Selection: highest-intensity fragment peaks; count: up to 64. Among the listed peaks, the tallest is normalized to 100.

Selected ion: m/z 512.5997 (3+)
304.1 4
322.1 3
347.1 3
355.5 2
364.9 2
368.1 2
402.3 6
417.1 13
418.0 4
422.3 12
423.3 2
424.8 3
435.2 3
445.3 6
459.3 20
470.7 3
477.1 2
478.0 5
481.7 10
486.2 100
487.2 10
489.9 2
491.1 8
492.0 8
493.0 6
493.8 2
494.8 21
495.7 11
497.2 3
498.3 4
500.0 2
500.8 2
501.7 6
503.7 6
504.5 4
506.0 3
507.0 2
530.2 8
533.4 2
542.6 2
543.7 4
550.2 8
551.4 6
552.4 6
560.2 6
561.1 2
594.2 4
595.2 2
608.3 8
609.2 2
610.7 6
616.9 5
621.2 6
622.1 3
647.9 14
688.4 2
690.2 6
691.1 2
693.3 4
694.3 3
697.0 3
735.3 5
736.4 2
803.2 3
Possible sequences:
1. [Carbamidomethyl]-LKENWDYLLER 0.55
2. LKE[Carbamidomethyl]NWDYLLER 0.10
3. anything else 0.35
The site of the modification is ambiguous.
Neutral mass: 1534.777 Da
Peak identities (first sequence):
- 304.1: y2
- 417.1: y3
- 422.3: b6++
- 494.8: b7-H2O++
- 418.0: y3 isotope

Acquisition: The proteins underwent trypsin digestion. Fragment ions were generated by CID. Fragment tolerance: 0.5 m/z.